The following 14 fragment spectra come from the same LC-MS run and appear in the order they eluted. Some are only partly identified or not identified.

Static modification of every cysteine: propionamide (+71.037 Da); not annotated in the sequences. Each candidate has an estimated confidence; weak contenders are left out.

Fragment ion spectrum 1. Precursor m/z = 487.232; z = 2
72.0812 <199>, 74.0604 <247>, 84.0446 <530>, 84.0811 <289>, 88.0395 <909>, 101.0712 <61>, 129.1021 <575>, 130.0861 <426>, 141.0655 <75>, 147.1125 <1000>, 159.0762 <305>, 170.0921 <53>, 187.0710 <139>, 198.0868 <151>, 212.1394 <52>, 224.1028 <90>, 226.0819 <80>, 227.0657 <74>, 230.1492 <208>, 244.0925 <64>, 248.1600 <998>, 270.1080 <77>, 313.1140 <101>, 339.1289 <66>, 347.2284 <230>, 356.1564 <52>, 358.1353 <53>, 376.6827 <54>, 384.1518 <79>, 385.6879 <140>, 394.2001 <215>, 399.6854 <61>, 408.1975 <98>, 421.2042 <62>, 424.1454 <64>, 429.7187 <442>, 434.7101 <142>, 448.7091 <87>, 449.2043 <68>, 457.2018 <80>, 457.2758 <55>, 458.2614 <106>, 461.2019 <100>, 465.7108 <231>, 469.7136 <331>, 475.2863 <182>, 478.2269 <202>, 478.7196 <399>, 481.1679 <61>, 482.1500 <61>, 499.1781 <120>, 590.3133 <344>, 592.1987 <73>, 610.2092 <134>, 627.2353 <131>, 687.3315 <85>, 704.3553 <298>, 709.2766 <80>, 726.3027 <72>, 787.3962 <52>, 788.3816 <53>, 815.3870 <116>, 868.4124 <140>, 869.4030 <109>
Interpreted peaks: y1+ (147.1125), y2+ (248.1600), y3+ (347.2284), y4+ (475.2863), y5+ (590.3133), y6+ (704.3553), y7+ (787.3962), y7++ (394.2001), y8++ (429.7187), b2+ (187.0710), b3+ (270.1080), b4+ (384.1518), b5+ (499.1781), b6+ (627.2353), b7+ (726.3027), y1-H2O+ (129.1021), y1-NH3+ (130.0861), y2-H2O+ (230.1492), y4-H2O+ (457.2758), y4-NH3+ (458.2614), y6-NH3+ (687.3315), y7-NH3++ (385.6879), y8-NH3++ (421.2042), b5-H2O+ (481.1679), b5-NH3+ (482.1500), b6-NH3+ (610.2092), b7-NH3+ (709.2766), a1+ (88.0395), a2+ (159.0762), a4+ (356.1564), p-H2O++ (478.2269), p-NH3++ (478.7196), int(T[-18.0106]N-CO) (170.0921), int(T[-18.0106]N) (198.0868), int(DQ) (244.0925), int(T[-18.0106]ND) (313.1140), int(NDQ) (358.1353), int(NDQV) (457.2018), Imm-V (72.0812), Imm-T (74.0604), Imm-Q-NH3 (84.0446), Imm-K-NH3 (84.0811), Imm-Q (101.0712)
Shortlist:
- DAT[-18.0106]NDQVTK, probability 0.90
Modifications: dehydration on T3 | Theoretical neutral mass: 972.4512 Da | Taxon: Bos taurus | Order not shown by the fragments: none

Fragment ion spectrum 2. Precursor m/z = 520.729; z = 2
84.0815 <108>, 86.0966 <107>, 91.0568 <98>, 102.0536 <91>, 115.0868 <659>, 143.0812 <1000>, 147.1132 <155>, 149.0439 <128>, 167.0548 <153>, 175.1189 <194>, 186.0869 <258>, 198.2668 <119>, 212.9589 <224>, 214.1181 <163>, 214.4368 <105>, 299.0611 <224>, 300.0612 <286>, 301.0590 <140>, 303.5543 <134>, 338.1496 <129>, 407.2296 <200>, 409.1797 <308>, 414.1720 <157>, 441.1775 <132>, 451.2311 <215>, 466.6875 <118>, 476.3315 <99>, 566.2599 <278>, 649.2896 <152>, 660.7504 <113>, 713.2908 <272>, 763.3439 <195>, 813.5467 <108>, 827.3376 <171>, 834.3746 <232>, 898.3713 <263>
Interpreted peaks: y1+ (175.1189), y2+ (338.1496), y3+ (451.2311), y4+ (566.2599), y5+ (713.2908), y6+ (827.3376), y6++ (414.1720), y7+ (898.3713), b2+ (143.0812), b3+ (214.1181), y6-CH4SO+ (763.3439), y7-CH4SO+ (834.3746), y7-NH3++ (441.1775), a2+ (115.0868), int(AN) (186.0869), Imm-L/I (86.0966)
Shortlist:
- AAANM[+15.9949]DLM[+31.9898]R, probability 0.90
Modifications: oxidation on M5 and dioxidation on M8 | Theoretical neutral mass: 1039.4427 Da | Taxon: Bos taurus | Order not shown by the fragments: none

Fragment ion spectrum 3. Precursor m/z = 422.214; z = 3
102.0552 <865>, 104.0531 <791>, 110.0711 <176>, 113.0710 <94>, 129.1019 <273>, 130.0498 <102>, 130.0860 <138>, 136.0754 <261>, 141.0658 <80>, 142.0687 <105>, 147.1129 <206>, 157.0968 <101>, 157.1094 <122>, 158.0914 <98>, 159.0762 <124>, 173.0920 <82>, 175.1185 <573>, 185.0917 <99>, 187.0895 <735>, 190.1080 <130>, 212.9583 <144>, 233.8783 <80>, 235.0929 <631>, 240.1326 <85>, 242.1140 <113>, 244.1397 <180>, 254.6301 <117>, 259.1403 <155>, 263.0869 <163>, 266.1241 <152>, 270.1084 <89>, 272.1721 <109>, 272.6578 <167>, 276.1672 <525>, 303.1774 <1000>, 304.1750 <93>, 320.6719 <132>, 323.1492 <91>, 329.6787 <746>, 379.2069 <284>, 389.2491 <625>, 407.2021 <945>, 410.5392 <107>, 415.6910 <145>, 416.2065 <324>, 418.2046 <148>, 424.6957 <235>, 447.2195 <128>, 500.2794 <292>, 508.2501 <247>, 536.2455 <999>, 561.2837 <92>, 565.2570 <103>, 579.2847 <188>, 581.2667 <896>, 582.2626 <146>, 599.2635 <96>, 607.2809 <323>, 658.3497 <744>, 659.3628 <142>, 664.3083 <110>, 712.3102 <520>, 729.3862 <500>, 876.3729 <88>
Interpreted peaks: y1+ (175.1185), y2+ (276.1672), y3+ (389.2491), y4+ (500.2794), y6+ (658.3497), y6++ (329.6787), y7+ (729.3862), b2+ (244.1397), b3+ (407.2021), b4+ (536.2455), b5+ (607.2809), b6+ (664.3083), y1-H2O+ (157.1094), y1-NH3+ (158.0914), y2-NH3+ (259.1403), y6-H2O++ (320.6719), a3+ (379.2069), a4+ (508.2501), a5+ (579.2847), p-H2O+++ (416.2065), int(GT-H2O) (141.0658), int(GT) (159.0762), int(GTE[-18.0106]) (270.1084), Imm-E (102.0552), Imm-Y (136.0754)
Shortlist:
- RSYEAGTE[-18.0106]ITR, probability 0.55
- RSYEAGT[-18.0106]EITR, probability 0.35
Taxon: Bos taurus

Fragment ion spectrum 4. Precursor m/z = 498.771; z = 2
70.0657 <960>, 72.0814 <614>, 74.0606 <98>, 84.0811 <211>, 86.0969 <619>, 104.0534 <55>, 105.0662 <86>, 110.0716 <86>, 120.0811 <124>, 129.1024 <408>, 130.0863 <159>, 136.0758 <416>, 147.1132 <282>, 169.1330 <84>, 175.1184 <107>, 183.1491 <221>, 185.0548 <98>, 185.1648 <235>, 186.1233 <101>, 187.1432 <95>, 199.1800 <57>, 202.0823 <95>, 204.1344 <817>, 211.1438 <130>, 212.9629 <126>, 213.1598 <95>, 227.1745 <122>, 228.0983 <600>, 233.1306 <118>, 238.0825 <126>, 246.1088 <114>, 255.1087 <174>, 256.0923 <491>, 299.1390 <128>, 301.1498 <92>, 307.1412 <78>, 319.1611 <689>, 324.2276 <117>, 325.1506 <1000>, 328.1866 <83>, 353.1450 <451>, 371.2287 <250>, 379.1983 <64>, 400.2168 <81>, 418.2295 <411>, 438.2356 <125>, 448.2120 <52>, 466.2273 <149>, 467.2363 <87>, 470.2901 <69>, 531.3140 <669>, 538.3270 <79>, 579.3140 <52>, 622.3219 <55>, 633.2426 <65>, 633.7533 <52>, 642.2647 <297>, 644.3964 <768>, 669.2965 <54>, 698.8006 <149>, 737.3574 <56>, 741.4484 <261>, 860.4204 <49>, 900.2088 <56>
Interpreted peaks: y1+ (147.1132), y2+ (204.1344), y3+ (319.1611), y4+ (418.2295), y5+ (531.3140), y6+ (644.3964), y7+ (741.4484), y7++ (371.2287), b2+ (185.0548), b3+ (256.0923), b4+ (353.1450), b5+ (466.2273), b6+ (579.3140), y1-H2O+ (129.1024), y1-NH3+ (130.0863), y2-H2O+ (186.1233), y3-H2O+ (301.1498), y4-H2O+ (400.2168), b3-H2O+ (238.0825), a3+ (228.0983), a4+ (325.1506), a5+ (438.2356), int(PI-CO) (183.1491), int(LV-CO) (185.1648), int(IL-CO) (199.1800), int(PI) (211.1438), int(LV) (213.1598), int(IL) (227.1745), int(PIL) (324.2276), int(LVD) (328.1866), int(N[-17.0265]API) (379.1983), int(PILVD) (538.3270), Imm-P (70.0657), Imm-V (72.0814), Imm-K-NH3 (84.0811), Imm-L/I (86.0969)
Shortlist:
- SN[-17.0265]APILVDGK, probability 0.65
- something else, probability 0.35

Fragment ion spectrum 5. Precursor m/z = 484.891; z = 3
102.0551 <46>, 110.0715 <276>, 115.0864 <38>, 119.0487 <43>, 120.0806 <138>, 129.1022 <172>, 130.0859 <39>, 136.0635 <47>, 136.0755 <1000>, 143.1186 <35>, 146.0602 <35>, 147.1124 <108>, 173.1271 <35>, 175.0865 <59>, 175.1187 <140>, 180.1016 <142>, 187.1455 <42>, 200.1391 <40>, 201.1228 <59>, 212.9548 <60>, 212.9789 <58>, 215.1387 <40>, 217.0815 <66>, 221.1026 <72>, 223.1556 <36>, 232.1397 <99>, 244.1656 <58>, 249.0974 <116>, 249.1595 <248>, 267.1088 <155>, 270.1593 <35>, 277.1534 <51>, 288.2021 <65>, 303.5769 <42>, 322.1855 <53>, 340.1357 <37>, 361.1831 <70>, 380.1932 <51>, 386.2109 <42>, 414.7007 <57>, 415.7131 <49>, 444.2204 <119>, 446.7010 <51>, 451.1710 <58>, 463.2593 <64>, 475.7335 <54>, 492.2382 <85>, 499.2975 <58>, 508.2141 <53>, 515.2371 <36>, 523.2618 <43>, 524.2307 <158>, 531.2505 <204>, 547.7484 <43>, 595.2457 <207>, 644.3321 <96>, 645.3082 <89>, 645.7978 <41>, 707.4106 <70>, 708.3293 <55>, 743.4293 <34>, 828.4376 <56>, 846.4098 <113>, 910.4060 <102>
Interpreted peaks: y1+ (175.1187), y2+ (232.1397), y3+ (361.1831), y4+ (508.2141), y5+ (595.2457), y6+ (708.3293), y7+ (910.4060), y8++ (524.2307), y10++ (645.3082), b2+ (277.1534), y4-CH4SO+ (444.2204), y5-CH4SO+ (531.2505), y6-CH4SO+ (644.3321), y7-CH4SO+ (846.4098), y7-H2O++ (446.7010), y8-CH4SO++ (492.2382), y8-H2O++ (515.2371), a2+ (249.1595), int(LS-CO) (173.1271), int(LS) (201.1228), int(EH-H2O) (249.0974), int(EH) (267.1088), int(LEH) (380.1932), Imm-E (102.0551), Imm-H (110.0715), Imm-Y (136.0755)
Shortlist:
- YLEHW[+15.9949]LSM[+15.9949]EGR, probability 0.75
- something else, probability 0.25

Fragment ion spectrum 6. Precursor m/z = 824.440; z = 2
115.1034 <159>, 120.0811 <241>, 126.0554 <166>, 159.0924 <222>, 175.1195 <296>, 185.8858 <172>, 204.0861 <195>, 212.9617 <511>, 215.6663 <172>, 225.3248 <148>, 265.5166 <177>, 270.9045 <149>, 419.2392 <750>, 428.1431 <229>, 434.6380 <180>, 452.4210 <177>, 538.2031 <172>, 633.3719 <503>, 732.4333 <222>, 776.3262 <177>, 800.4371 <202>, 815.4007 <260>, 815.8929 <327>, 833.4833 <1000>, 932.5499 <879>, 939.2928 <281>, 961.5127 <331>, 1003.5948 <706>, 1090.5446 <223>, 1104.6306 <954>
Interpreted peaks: y1+ (175.1195), y3+ (419.2392), y5+ (633.3719), y6+ (732.4333), y7+ (833.4833), y8+ (932.5499), y9+ (1003.5948), y10+ (1104.6306), b9+ (815.4007), Imm-F (120.0811)
Shortlist:
- VDGSGQTAVTVTLPFR, probability 0.99
Modifications: none | Theoretical neutral mass: 1646.8628 Da | Taxon: Bos taurus | Order not shown by the fragments: V1-Q6, T12-L13, P14-F15

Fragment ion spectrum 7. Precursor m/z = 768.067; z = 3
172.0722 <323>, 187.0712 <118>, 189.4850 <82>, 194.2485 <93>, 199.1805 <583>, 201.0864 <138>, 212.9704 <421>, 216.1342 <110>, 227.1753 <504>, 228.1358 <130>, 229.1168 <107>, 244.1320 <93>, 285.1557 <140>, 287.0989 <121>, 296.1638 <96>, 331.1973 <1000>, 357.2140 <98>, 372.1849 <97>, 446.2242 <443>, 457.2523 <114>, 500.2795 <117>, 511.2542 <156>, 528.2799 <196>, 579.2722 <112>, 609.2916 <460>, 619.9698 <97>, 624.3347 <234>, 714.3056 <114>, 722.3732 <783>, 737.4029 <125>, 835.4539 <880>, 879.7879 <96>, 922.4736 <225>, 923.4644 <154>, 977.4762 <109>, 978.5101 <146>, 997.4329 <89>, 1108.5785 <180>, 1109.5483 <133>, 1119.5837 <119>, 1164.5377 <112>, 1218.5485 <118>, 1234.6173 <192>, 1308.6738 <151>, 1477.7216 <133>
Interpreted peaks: y3+ (331.1973), y4+ (446.2242), y5+ (609.2916), y6+ (722.3732), y7+ (835.4539), y10+ (1119.5837), y11+ (1234.6173), y14+ (1477.7216), b2+ (172.0722), b3+ (285.1557), b4+ (372.1849), b6+ (528.2799), y2-H2O+ (216.1342), b6-NH3+ (511.2542), b7-NH3+ (624.3347), a6+ (500.2795), int(GE) (187.0712), int(LI-CO) (199.1805), int(LI) (227.1753), int(NI) (228.1358), int(N[+0.9840]GN) (287.0989), int(ISGV) (357.2140)
Shortlist:
- GNISGVLIAGGEN[+0.9840]GNIILYDPSK, probability 0.80
- GNISGVLIAGGENGN[+0.9840]IILYDPSK, probability 0.05
Taxon: Bos taurus

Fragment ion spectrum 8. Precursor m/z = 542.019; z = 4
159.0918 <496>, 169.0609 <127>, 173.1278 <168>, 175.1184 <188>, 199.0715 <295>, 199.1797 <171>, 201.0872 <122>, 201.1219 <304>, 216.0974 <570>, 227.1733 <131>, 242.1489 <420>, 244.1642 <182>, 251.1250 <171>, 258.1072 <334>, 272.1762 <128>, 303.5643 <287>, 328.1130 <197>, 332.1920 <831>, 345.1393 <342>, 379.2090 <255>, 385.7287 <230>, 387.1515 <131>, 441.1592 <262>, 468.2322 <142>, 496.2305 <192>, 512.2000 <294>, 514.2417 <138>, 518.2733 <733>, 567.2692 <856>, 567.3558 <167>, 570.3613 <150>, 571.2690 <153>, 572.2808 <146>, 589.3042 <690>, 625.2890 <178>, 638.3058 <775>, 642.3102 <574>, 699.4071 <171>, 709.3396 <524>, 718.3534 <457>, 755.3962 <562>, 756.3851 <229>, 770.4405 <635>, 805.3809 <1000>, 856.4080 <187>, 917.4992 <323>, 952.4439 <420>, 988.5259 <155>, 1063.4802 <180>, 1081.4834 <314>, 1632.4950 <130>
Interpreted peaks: y3+ (332.1920), y4+ (518.2733), y5+ (589.3042), y6+ (718.3534), y7+ (805.3809), y8+ (952.4439), y9+ (1081.4834), b2+ (242.1489), b5+ (571.2690), b6+ (642.3102), b7+ (755.3962), y4-NH3++ (251.1250), y5-NH3+ (572.2808), y9-H2O+ (1063.4802), b6-NH3+ (625.2890), int(LS-CO) (173.1278), int(LL-CO) (199.1797), int(EA) (201.0872), int(LS) (201.1219), int(SQ) (216.0974), int(LL) (227.1733), int(QE) (258.1072), int(SQE) (345.1393), int(QEE) (387.1515), Imm-W (159.0918)
Shortlist:
- LQEEAALLSQEFSEAWGQK at M+1, probability 0.98
Modifications: none | Theoretical neutral mass: 2163.0484 Da | Taxon: Bos taurus | Order not shown by the fragments: L1-Q2, E3-A5, L8-Q10, G17-K19

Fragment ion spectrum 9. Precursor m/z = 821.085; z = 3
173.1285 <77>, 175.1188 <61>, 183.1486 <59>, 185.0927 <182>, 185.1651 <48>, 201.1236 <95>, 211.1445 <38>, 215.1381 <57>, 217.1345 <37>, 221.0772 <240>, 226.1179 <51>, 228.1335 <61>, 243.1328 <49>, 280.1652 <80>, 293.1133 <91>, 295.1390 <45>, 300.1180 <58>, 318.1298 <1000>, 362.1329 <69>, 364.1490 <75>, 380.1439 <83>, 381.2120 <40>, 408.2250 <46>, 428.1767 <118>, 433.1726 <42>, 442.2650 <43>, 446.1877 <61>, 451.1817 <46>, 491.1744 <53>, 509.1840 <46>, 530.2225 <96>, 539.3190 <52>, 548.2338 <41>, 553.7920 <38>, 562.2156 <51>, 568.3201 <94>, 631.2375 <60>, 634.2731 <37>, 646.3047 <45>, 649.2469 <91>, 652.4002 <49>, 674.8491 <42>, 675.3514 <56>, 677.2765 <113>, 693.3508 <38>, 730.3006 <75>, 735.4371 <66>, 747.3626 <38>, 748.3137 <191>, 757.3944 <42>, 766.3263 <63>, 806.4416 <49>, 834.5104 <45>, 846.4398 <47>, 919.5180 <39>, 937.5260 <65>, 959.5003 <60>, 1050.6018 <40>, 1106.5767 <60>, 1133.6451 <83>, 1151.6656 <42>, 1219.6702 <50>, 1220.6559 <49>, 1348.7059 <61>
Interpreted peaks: y2+ (221.0772), y3+ (318.1298), y4+ (446.1877), y6+ (646.3047), b3+ (380.1439), b4+ (509.1840), b7+ (766.3263), y3-H2O+ (300.1180), y4-H2O+ (428.1767), b3-H2O+ (362.1329), b4-H2O+ (491.1744), b5-H2O+ (562.2156), b6-H2O+ (649.2469), b7-H2O+ (748.3137), int(IS-CO) (173.1285), int(PI-CO) (183.1486), int(PS) (185.0927), int(IS) (201.1236), int(PI) (211.1445), int(LT) (215.1381), int(QP) (226.1179), int(VQ) (228.1335), int(YE) (293.1133), int(YEA) (364.1490), int(LTVQ) (442.2650), int(SYEA) (451.1817), int(PAGSLL) (539.3190)
Shortlist:
- ESYEASVPISTPAGSLLLTVQPSD, probability 0.90
Modifications: none | Theoretical neutral mass: 2460.2272 Da | Taxon: Bos taurus | Cleavage: one end was not made by the enzyme | Order not shown by the fragments: E1-Y3, A5-V7, P8-L18, T19-V20, S23-D24

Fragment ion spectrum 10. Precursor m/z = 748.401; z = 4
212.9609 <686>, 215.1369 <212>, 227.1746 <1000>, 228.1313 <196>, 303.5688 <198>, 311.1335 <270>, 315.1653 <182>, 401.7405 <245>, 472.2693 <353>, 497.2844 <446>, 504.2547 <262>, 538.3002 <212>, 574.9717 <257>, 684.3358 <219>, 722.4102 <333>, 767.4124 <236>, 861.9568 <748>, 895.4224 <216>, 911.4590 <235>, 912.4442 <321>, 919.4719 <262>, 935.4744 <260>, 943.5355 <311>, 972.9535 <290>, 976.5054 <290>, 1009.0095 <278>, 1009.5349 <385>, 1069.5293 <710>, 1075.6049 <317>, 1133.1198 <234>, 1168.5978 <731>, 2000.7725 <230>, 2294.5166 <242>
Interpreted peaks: y8+ (943.5355), y8++ (472.2693), y15++ (861.9568), y15+++ (574.9717), y16++ (919.4719), y22++ (1168.5978), b2+ (227.1746), int(TGGV) (315.1653)
Shortlist:
- LLEAQ[+0.9840]VATGGVIDPTGHHHLPM[+15.9949]LVALQR, probability 0.45
- LLEAQVATGGVIDPTGHHHLPM[+15.9949]LVALQR at M+1, probability 0.15
- something else, probability 0.40

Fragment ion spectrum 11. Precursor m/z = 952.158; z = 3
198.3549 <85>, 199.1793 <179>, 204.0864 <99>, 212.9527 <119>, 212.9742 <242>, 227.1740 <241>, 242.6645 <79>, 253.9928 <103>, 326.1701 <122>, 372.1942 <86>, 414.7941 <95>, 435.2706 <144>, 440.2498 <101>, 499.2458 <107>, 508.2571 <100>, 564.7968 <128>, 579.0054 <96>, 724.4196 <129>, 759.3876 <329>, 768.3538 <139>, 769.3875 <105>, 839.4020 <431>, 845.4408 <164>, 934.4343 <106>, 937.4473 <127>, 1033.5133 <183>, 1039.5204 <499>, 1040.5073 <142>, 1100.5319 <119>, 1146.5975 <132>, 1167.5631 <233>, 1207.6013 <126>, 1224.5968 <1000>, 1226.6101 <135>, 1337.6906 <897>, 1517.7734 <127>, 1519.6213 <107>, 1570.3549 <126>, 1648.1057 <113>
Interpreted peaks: y3+ (435.2706), y5+ (768.3538), y6+ (839.4020), y8+ (1039.5204), y9+ (1167.5631), y10+ (1224.5968), y11+ (1337.6906), b8+ (845.4408), b10+ (1033.5133), b11+ (1146.5975), b15+ (1517.7734), b15++ (759.3876), b10-H2O++ (508.2571), b11-H2O++ (564.7968)
Shortlist:
- KQDATSTITSIASNVIGQSLAW[+31.9898]DFIR, probability 0.40
- something else, probability 0.60

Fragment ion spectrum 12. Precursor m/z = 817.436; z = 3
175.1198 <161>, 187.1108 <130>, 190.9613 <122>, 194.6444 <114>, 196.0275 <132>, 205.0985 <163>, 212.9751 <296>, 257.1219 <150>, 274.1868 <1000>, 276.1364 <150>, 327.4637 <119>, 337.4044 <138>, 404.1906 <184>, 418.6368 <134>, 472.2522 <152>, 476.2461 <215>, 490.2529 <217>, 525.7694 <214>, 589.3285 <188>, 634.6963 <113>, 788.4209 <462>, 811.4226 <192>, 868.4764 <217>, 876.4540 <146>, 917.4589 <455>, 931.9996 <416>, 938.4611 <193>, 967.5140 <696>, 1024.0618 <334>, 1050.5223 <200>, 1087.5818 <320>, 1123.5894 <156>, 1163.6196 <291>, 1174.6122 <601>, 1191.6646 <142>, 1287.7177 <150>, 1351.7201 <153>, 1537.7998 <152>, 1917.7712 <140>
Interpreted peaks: no assignments
Shortlist: unidentified

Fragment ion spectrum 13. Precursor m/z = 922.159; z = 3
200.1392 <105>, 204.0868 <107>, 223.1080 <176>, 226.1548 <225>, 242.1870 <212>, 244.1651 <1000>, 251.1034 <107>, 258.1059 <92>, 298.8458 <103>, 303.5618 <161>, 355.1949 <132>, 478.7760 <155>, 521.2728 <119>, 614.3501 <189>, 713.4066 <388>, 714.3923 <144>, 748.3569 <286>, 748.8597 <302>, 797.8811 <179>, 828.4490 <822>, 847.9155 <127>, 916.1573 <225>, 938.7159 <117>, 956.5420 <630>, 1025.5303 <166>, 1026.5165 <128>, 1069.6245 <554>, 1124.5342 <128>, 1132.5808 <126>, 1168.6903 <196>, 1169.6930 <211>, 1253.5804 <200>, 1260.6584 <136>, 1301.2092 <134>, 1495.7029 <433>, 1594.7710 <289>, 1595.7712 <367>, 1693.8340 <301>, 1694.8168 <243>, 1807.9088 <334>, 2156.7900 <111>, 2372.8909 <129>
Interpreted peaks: y2+ (244.1651), y5+ (614.3501), y7+ (828.4490), y8+ (956.5420), y8++ (478.7760), y9+ (1069.6245), y10+ (1168.6903), b2+ (251.1034), b9+ (1124.5342), b10+ (1253.5804), b12+ (1495.7029), b12++ (748.3569), b13+ (1594.7710), b13++ (797.8811), b14+ (1693.8340), b17++ (1025.5303), y2-H2O+ (226.1548), y3-H2O+ (355.1949), a2+ (223.1080), int(LK) (242.1870), int(QE) (258.1059), b12++ M+1 (748.8597), y10+ M+1 (1169.6930), b13+ M+1 (1595.7712)
Shortlist:
- YSNFDILRDELEVVLKDVLQEPK at M+2, probability 0.99
Modifications: none | Theoretical neutral mass: 2761.4538 Da | Taxon: Bos taurus | Order not shown by the fragments: Y1-S2, N3-D9, L11-E12, L19-E21, P22-K23

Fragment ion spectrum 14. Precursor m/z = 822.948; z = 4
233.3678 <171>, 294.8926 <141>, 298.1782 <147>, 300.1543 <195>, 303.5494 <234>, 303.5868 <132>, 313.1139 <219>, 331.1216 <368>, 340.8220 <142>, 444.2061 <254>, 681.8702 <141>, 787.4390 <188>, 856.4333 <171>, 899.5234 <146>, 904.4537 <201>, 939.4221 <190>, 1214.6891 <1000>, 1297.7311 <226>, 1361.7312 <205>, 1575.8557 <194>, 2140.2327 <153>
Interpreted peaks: y7+ (899.5234), y10+ (1214.6891), y11+ (1361.7312), y13+ (1575.8557), b3+ (331.1216), b4+ (444.2061), b8+ (856.4333), b3-H2O+ (313.1139), int(IAD) (300.1543)
Shortlist:
- DSQIADILSTAGNIVTITIM[+15.9949]PAFIFEHIIK at M+1, probability 0.60
- something else, probability 0.40

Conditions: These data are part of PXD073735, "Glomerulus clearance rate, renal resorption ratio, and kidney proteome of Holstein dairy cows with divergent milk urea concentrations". The sample was taken from Bos taurus. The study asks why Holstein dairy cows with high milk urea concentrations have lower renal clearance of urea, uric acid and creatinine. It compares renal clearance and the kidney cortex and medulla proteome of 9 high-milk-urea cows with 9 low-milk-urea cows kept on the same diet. Sample conditions: strain: German Holstein; material: kidney cortex and medulla; medium: total mixed ration, 15% crude protein. Enzyme: trypsin. Recorded on Q Exactive HF.